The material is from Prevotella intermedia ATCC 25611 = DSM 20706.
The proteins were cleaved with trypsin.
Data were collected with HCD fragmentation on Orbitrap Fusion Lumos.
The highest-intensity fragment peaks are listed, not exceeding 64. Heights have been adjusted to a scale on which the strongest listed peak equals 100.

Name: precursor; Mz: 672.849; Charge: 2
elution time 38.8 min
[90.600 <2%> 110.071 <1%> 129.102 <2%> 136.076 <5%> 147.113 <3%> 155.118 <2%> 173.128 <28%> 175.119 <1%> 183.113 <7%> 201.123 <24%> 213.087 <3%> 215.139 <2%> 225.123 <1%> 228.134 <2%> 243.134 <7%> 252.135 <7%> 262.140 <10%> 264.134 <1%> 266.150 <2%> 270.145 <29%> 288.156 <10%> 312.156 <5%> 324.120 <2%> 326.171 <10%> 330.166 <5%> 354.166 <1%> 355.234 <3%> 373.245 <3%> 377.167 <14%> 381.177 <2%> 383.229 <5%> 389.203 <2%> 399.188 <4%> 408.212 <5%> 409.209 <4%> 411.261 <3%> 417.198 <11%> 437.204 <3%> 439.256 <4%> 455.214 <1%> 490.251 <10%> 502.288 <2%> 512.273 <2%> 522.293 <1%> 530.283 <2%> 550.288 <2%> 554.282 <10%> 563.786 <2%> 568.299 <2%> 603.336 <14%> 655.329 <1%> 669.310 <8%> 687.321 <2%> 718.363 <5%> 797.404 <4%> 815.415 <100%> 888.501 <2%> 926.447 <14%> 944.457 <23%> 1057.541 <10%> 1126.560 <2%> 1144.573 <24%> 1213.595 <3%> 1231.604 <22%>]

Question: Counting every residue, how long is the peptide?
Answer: A total of 12 residues.

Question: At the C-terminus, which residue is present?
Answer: It is lysine (K).

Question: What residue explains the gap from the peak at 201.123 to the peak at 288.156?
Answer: A difference of 87.033 is observed; it matches serine (S), residue mass 87.032.

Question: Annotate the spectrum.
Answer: y1 at 147.113 | y2 at 262.140 | y3 at 377.167 | y4 at 490.251 | y5 at 603.336 | y6 at 718.363 | y7 at 815.415 | y7²⁺ at 408.212 | y8 at 944.457 | y9 at 1057.541 | y10 at 1144.573 | y11 at 1231.604 | b2 at 201.123 | b3 at 288.156 | b5 at 530.283 | y1-H2O at 129.102 | y7-H2O at 797.404 | y8-H2O at 926.447 | y10-H2O at 1126.560 | y10-H2O²⁺ at 563.786 | y11-H2O at 1213.595 | b2-H2O at 183.113 | b3-H2O at 270.145 | b4-H2O at 383.229 | b5-H2O at 512.273 | a2 at 173.128 | a5 at 502.288 | internal PD at 213.087 | internal LE-CO at 215.139 | internal LE-H2O at 225.123 | internal LE at 243.134 | internal SLE-H2O at 312.156 | internal PDL at 326.171 | internal SLE at 330.166 | internal SSLE at 417.198 | internal PDLI at 439.256 | internal LEPD at 455.214 | internal PDLID at 554.282 | internal PDLIDD at 669.310

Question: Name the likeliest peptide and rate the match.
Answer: ISSLEPDLIDDK
Match confidence: high, 99%

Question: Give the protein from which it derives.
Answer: tRNA-t(6)A37 methylthiotransferase (PI172_1356, A0AAD1BI80), residues 262 to 273; it is shared, with other genes numbering 13.

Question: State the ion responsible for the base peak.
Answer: What appears at m/z 815.415 is y7, namely the last 7 residues (PDLIDDK), charge 1+.